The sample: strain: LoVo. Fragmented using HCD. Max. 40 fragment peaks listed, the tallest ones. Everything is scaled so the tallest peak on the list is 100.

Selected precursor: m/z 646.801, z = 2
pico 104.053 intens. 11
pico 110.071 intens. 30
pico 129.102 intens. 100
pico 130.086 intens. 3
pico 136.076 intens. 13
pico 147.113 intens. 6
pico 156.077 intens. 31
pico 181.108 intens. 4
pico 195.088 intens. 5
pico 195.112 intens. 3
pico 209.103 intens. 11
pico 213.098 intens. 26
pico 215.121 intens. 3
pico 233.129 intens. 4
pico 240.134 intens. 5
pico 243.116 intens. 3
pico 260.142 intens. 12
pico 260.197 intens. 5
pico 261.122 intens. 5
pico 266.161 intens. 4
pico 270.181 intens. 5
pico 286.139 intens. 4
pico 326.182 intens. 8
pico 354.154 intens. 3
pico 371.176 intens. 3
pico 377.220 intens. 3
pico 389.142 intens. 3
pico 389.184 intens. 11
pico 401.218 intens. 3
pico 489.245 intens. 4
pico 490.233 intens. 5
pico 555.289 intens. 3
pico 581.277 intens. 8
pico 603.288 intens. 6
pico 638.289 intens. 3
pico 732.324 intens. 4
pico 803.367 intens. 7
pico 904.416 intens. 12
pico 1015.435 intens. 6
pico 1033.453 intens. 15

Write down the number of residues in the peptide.
Peptide length = 11 residues.

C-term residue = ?
The residue is histidine (H).

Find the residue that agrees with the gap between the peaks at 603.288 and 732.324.
Observed 129.036, residue mass 129.043, matched to glutamate (E).

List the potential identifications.
MKETAENYLGH (0.99)

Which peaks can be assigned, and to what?
m/z 156.077: y1
m/z 213.098: y2
m/z 326.182: y3
m/z 489.245: y4
m/z 603.288: y5
m/z 732.324: y6
m/z 803.367: y7
m/z 904.416: y8
m/z 1033.453: y9
m/z 581.277: y10²⁺
m/z 260.142: b2
m/z 389.184: b3
m/z 490.233: b4
m/z 195.088: y2-H2O
m/z 243.116: b2-NH3
m/z 371.176: b3-H2O
m/z 638.289: precursor-NH3²⁺
m/z 104.053: M immonium
m/z 110.071: H immonium
m/z 136.076: Y immonium